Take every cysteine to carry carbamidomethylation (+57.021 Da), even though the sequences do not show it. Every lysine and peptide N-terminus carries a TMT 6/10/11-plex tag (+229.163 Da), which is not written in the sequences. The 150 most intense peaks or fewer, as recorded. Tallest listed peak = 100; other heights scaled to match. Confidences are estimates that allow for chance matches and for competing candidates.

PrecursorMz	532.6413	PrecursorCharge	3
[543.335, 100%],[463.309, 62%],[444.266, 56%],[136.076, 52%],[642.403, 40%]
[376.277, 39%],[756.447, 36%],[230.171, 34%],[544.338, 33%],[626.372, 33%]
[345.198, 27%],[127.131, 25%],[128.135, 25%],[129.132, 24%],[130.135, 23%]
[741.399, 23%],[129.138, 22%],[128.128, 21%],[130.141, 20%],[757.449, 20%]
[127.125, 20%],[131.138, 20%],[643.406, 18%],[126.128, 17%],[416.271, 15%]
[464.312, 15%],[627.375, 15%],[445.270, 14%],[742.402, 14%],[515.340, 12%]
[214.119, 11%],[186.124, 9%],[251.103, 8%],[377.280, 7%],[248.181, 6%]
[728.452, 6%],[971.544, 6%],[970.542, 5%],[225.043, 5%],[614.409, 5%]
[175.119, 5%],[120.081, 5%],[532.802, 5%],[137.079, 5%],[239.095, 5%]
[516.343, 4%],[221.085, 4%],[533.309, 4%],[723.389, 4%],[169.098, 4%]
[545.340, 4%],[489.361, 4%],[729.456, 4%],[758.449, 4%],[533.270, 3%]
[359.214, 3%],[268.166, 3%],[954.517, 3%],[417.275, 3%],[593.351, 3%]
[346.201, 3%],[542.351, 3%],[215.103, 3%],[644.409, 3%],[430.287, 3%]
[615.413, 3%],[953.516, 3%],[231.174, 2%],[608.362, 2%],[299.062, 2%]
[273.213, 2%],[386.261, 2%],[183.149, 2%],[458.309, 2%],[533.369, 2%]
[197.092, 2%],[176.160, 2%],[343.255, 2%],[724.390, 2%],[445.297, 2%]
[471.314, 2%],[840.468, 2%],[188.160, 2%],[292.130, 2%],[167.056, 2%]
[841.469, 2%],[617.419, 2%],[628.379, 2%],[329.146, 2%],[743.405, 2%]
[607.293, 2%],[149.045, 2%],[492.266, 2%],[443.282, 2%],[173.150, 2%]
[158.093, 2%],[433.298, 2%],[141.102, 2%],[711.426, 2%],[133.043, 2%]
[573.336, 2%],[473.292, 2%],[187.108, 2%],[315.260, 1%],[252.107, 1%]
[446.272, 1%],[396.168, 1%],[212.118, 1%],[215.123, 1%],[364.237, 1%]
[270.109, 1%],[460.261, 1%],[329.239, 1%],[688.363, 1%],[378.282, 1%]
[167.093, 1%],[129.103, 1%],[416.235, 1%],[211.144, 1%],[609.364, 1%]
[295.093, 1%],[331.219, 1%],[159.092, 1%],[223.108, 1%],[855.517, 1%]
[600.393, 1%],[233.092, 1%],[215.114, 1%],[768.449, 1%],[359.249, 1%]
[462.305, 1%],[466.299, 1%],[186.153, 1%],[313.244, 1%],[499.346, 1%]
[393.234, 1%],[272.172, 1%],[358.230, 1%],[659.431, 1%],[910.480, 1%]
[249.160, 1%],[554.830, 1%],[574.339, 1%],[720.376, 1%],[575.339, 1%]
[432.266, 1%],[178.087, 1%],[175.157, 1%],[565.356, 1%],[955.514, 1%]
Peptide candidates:
  DVVVNVDYSK (prob. 0.99)
Chemical formula: C66[13C]8H120N14[15N]2O22
Calculated mass: 1594.8972 Da
Precursor error: +3.0 ppm
Cleavages seen: 9 of 9
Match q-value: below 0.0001
Protein match: Solute carrier family 12 member 2 (Slc12a2, P55012)
Residues: 942-951
Observed mass: 1594.902 Da
Residues whose order the peaks leave open: none
Marked peaks: {"126.128": "reporter ion", "127.125": "reporter ion", "127.131": "reporter ion", "128.128": "reporter ion", "128.135": "reporter ion", "129.132": "reporter ion", "129.138": "reporter ion", "130.135": "reporter ion", "130.141": "reporter ion", "131.138": "reporter ion", "136.076": "imm Y", "137.079": "imm Y isotope", "186.124": "internal-VN-CO", "187.108": "internal-VD-CO", "214.119": "internal-VN", "215.103": "internal-VD", "215.123": "internal-VN isotope", "223.108": "internal-YS-CO", "230.171": "whole tag", "231.174": "whole tag isotope", "233.092": "internal-YS-H2O", "251.103": "internal-YS", "252.107": "internal-YS isotope", "329.146": "internal-NVD", "345.198": "b1", "346.201": "b1 isotope", "359.249": "y1-NH3", "376.277": "y1", "377.280": "y1 isotope", "378.282": "y1 2nd isotope", "416.271": "a2", "417.275": "a2 isotope", "444.266": "b2", "445.270": "b2 isotope", "445.297": "y2-H2O", "446.272": "b2 2nd isotope", "463.309": "y2", "464.312": "y2 isotope", "515.340": "a3", "516.343": "a3 isotope", "543.335": "b3", "544.338": "b3 isotope", "545.340": "b3 2nd isotope", "608.362": "y3-H2O", "609.364": "y3-H2O isotope", "614.409": "a4", "615.413": "a4 isotope", "626.372": "y3", "627.375": "y3 isotope", "628.379": "y3 2nd isotope", "642.403": "b4", "643.406": "b4 isotope", "644.409": "b4 2nd isotope", "723.389": "y4-H2O", "724.390": "y4-H2O isotope", "728.452": "a5", "729.456": "a5 isotope", "741.399": "y4", "742.402": "y4 isotope", "743.405": "y4 2nd isotope", "756.447": "b5", "757.449": "b5 isotope", "758.449": "b5 2nd isotope", "840.468": "y5", "841.469": "y5 isotope", "855.517": "b6", "953.516": "b7-NH3", "954.517": "y6", "955.514": "y6 isotope", "970.542": "b7", "971.544": "b7 isotope"}

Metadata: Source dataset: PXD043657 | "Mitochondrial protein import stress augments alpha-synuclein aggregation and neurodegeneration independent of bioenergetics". The sample analysed here came from Mus musculus. Sample conditions: material: spinal cord, Triton X-100 insoluble fraction; extract: 0.5% Triton X-100 insoluble fraction. Protein cleavage by trypsin. Source instrument: Orbitrap Fusion Lumos.